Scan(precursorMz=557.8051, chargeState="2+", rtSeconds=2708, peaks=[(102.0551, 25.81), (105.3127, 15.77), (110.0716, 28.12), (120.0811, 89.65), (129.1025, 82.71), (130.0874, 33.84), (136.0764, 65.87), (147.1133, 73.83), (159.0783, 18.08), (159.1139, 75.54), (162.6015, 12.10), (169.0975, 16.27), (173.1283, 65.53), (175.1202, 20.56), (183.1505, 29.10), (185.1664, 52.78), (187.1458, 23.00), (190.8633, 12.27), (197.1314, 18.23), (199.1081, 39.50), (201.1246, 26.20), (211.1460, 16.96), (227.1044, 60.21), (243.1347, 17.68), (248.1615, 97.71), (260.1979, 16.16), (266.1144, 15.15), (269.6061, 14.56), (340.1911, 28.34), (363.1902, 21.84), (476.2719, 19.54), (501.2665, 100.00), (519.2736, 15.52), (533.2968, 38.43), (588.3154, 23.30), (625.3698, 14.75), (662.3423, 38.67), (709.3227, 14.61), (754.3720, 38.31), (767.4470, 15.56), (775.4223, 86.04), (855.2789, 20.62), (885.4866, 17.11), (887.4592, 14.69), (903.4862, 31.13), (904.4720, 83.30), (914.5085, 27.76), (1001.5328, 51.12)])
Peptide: LPELEGLDTK
Chance of being right: 99%
Not ruled out: none close
Modified residues: none | Precursor mass error: +3.5 ppm | Explained intensity: 54% | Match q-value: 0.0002 | Species: Saccharomyces cerevisiae | Observed mass: 1113.596 Da | Stretches of unproven order: none
Interpreted peaks: 102.0551 [imm(E)]; 129.1025 [y(1)-H2O]; 130.0874 [y(1)-NH3]; 147.1133 [y(1)]; 183.1505 [a(2)]; 199.1081 [internal PE-CO]; 211.1460 [b(2)]; 227.1044 [internal PE]; 243.1347 [internal EL]; 248.1615 [y(2)]; 340.1911 [b(3)]; 363.1902 [y(3)]; 476.2719 [y(4)]; 501.2665 [y(9)++]; 533.2968 [y(5)]; 662.3423 [y(6)]; 775.4223 [y(7)]; 887.4592 [y(8)-NH3]; 904.4720 [y(8)]; 1001.5328 [y(9)]

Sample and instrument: In terms of species, the sample is from Saccharomyces cerevisiae. Sample details: material: mitochondria; genotype: wild type; method: Orbitrap Exploris 480, DDA positive mode. The proteins underwent trypsin digestion. Fragmentation type: HCD.